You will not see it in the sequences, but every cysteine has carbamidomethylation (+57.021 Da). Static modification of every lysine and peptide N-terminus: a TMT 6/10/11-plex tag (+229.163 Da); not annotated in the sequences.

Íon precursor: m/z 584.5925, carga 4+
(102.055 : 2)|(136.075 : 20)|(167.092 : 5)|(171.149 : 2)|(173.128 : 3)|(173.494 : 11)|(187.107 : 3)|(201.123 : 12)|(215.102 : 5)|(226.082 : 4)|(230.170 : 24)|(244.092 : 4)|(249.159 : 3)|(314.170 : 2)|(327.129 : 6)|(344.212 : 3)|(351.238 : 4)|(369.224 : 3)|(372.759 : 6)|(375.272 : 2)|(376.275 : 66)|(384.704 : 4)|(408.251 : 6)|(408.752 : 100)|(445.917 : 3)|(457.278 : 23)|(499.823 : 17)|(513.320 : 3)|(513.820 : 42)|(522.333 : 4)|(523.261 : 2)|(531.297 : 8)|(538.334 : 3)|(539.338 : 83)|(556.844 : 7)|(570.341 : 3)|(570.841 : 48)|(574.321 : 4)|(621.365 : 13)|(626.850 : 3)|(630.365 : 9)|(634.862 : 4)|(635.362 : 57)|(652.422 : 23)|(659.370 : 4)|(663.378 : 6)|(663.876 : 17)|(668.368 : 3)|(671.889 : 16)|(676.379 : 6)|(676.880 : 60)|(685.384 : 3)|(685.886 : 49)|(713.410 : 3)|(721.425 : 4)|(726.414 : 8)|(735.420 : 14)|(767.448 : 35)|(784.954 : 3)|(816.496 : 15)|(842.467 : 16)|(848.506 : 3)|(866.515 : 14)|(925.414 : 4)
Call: NKDPLNETVVDLYK
Match confidence: very strong, 99%
Modifications: only the fixed ones
Theoretical neutral mass: 2334.3403 Da
Precursor mass error: +0.2 ppm
Matched intensity: 80%
Backbone bonds with an ion: 13 of 13
Peak identities:
  408.75 b(3)++
  539.34 y(2)+
  376.28 y(1)+
  676.88 b(8)-H2O++
  635.36 b(7)++
  685.89 b(8)++
  570.84 b(6)++
  513.82 b(5)++
  767.45 y(4)+
  230.17 tag ion
  457.28 b(4)++
  652.42 y(3)+
  136.08 Imm-Y
  842.47 b(11)++
  816.50 b(3)+
  735.42 b(9)++
  866.52 y(5)+
  201.12 int TV
  726.41 b(9)-H2O++
  215.10 int VD
  226.08 int NE-H2O
  351.24 b(2)++
  244.09 int NE
  570.34 int KDP
  626.85 b(7)-NH3++
  848.51 y(5)-H2O+
  187.11 int VD-CO
  344.21 b(1)+
  784.95 b(10)++
  173.13 int TV-CO
  314.17 int VVD
  102.06 Imm-E

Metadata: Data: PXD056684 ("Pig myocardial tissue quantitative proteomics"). Derived from Sus scrofa domesticus. Sample conditions: strain: Large White; material: myocardial tissue. For digestion, trypsin was used. These are HCD spectra acquired on Orbitrap Fusion.